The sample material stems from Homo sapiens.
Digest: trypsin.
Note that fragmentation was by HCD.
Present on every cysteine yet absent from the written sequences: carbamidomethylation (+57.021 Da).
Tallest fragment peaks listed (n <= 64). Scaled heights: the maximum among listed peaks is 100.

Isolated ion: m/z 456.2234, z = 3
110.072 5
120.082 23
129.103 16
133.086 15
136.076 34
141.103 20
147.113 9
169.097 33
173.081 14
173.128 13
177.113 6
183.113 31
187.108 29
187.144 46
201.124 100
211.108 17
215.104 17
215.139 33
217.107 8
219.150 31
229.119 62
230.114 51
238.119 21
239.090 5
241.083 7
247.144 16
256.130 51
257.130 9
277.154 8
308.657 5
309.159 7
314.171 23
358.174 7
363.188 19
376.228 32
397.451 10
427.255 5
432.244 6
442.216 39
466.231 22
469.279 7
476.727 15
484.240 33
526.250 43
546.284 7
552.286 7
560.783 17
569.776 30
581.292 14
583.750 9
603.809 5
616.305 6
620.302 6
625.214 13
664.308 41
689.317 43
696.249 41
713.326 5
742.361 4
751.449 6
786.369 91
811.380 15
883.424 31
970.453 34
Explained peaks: y1 +K at 147.113 | y3 +SE at 363.188 | y4 +Y at 526.250 | y5 +Y at 689.317 | y6 +P at 786.369 | y7 +P at 883.424 | y7^2 at 442.216 | y8 +S at 970.453 | y10^2 +PA at 569.776 | b2 +VE at 229.119 | b5 +PAS at 484.240 | b6 +P at 581.292 | y1-H2O at 129.103 | y8-H2O^2 at 476.727 | b2-H2O at 211.108 | b5-H2O at 466.231 | a2 at 201.124 | internal PA-CO at 141.103 | internal PA at 169.097 | internal PAS-H2O at 238.119 | internal PAS at 256.130 | internal PPY at 358.174 | Y immonium at 136.076
Putative peptide: VEPASPPYYSEK - almost certain, 99%
Modified residues: none; Molecular formula: C63H91N13O21; Precursor error: +2.3 ppm; Explained intensity: 55%; Backbone bonds with an ion: 8 of 11; Protein: Peroxisome proliferator-activated receptor gamma (PPARG, P37231); Protein positions: 108-119; Protein's organism: Homo sapiens; Precursor neutral mass: 1365.648 Da; Stretches of unproven order: V1-E2, P3-A4, S10-E11